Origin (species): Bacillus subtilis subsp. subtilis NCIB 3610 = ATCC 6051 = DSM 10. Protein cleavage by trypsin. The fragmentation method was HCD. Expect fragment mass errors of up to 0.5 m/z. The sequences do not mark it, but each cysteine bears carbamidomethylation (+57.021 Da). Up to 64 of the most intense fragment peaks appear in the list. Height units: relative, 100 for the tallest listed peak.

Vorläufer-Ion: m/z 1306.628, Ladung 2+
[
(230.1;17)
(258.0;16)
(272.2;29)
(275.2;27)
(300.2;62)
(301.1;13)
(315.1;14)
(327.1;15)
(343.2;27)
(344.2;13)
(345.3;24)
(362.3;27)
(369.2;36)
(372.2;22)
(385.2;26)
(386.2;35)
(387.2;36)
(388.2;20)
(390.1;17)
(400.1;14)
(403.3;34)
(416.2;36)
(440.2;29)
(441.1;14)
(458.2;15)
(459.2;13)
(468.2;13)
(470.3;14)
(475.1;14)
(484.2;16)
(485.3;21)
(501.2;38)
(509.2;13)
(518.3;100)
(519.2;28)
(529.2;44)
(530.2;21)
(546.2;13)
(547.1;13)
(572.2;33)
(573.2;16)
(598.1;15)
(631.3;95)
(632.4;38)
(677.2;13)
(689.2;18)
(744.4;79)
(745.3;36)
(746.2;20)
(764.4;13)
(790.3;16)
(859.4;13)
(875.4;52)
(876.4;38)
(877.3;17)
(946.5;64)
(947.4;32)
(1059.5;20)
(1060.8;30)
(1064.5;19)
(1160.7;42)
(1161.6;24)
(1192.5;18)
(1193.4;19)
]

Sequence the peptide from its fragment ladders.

The neutral mass of the precursor (m/z 1306.628, 2+) is 2611.241 Da.

We read the y series from the C-terminus, starting from water plus a proton (19.018):
y2 275.2: +256.2 = maybe K/Q + K/Q
y3 403.3: +128.1 = K/Q
y4 518.3: +115.0 = D
y5 631.3: +113.0 = L/I
y6 744.4: +113.1 = L/I
y7 875.4: +131.0 = M
y8 946.5: +71.1 = A
y9 1059.5: +113.0 = L/I
y10 1160.7: +101.2 = T
Mass difference, last y ion to MH+: 1451.5 = an unresolved gap

b series, read from the N-terminus, starting from a proton (1.007):
b2 300.2: +299.2 = a gap that could be L/I + W
b3 387.2: +87.0 = S
b4 458.2: +71.0 = A
b5 529.2: +71.0 = A
b6 689.2: +160.0 = C(+57.02)
b ion 1192.5: +503.3 = an unresolved gap

Joining the ladders at b 1192.5 and y 1160.7: 260.1 = a gap that could be E + M, or F + L/I, or L/I + M(+15.99), or P + Y

Partial sequence: (299.2 Da)SAAC(503.3 Da)(260.1 Da)TLAMLLD(K/Q)(256.2 Da). Mass does not tell L from I, so L stands for either.

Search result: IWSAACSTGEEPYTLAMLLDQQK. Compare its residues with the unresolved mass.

IW accounts for the 299.2 gap (calc. 299.163).
STGEE accounts for the 503.3 gap (calc. 503.186).
PY accounts for the 260.1 gap (calc. 260.116).
QK accounts for the 256.2 gap (calc. 256.154).
Total: 2611.230 Da calculated, 2611.241 Da from the precursor.

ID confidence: 99%
Peak assignments: a2+ at 272.2; y2+ at 275.2; b2+ at 300.2; b3-H2O+ at 369.2; y3-H2O+ at 385.2; b3+ at 387.2; y3+ at 403.3; b4-H2O+ at 440.2; b4+ at 458.2; y4+ at 518.3; y4+ isotope at 519.2; b5+ at 529.2; y5+ at 631.3; y5+ isotope at 632.4; b6+ at 689.2; y6+ at 744.4; y6+ isotope at 745.3; b8-H2O+ at 859.4; y7+ at 875.4; y8+ at 946.5; y8+ isotope at 947.4; y9+ at 1059.5; y10+ at 1160.7; y10+ isotope at 1161.6; b11+ at 1192.5